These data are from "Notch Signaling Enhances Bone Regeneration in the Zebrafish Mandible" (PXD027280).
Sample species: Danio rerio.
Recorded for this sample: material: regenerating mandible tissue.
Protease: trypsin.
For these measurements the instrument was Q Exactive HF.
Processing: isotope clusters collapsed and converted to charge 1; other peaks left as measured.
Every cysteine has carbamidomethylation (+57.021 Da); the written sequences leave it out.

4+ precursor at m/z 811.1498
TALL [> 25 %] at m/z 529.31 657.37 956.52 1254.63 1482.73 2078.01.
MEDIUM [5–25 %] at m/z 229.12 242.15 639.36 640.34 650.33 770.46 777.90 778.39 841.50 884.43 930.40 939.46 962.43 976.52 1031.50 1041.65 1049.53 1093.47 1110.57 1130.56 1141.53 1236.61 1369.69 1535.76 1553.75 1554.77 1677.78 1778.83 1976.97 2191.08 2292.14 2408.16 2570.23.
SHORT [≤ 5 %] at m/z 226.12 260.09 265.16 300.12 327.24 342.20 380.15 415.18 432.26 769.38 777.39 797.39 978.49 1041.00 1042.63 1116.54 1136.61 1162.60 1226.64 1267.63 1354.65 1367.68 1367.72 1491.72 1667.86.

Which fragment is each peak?
650.33 y6, 797.39 y7, 884.43 y8, 1031.50 y9, 1130.56 y10, 1267.63 y11, 1354.65 y12, 1491.72 y13, 1677.78 y15, 1778.83 y16, 939.46 y17++, 1976.97 y18, 2078.01 y19, 2191.08 y20, 2292.14 y21, 2570.23 y23, 242.15 b3, 380.15 int(SEY)

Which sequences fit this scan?
AGLLTSEYDTLTVVTADHSHVFSFGGYTPR, confident

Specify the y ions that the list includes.
y6, y7, y8, y9, y10, y11, y12, y13, y15, y16, y17, y18, y19, y20, y21 and y23.

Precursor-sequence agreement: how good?
Compared with the calculated m/z (811.1505), the error amounts to -0.8 ppm.